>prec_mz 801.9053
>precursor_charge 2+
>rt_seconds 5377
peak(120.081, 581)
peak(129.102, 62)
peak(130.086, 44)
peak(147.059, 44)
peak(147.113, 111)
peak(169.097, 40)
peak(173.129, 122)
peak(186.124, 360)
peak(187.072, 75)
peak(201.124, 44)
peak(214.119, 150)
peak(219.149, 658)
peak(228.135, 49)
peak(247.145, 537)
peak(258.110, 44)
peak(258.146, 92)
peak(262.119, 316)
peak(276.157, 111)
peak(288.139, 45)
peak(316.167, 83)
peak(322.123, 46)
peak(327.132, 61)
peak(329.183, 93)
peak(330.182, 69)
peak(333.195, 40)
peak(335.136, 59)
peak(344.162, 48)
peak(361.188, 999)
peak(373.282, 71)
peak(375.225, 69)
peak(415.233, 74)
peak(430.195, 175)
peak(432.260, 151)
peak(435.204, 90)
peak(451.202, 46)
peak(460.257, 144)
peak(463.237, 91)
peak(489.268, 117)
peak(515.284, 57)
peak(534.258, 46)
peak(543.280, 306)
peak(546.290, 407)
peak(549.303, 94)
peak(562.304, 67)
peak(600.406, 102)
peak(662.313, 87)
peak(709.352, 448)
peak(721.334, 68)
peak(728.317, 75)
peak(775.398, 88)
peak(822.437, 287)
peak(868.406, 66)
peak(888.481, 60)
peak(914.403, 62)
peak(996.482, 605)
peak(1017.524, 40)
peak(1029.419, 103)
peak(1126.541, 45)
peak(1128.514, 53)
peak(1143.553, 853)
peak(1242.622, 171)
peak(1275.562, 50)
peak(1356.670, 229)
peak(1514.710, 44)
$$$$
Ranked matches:
1. VFNVFC[Propionamide]LYGNVEK (0.99)
PTMs: propionamide on C6; Molecular formula: C75H111N17O20S; Error: +3.0 ppm; Explained intensity: 75%; Cleavages seen: 11 of 12; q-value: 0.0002; Species: Homo sapiens; Precursor neutral mass: 1601.796 Da; Order not shown by the fragments: V1-F2
Fragment assignments:
b3	361.188
y9	1143.553
a2	219.149
y8	996.482
immonium F	120.081
b2	247.145
y6	709.352
y5	546.290
int(NV-CO)	186.124
int(FN)	262.119
y7	822.437
y11	1356.670
y10	1242.622
a4	432.260
int(NV)	214.119
b4	460.257
y4	489.268
y1	147.113
y2	276.157
y2-H2O	258.146
int(FC[Propionamide]L)	435.204
y3	375.225
y1-H2O	129.102
int(YGN)	335.136
b3-NH3	344.162
int(FC[Propionamide])	322.123
int(C[Propionamide]LY)	451.202
int(C[Propionamide]L)	288.139
y1-NH3	130.086
a3	333.195

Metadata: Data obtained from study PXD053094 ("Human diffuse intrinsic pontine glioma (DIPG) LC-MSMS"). Biological source: Homo sapiens. Experimental condition: material: anti-Flag immunoprecipitate from whole-cell lysate; extract: Flag affinity pull-down, SDS-PAGE gel bands. Digestion: trypsin. Instrument and fragmentation method: Q Exactive HF, HCD.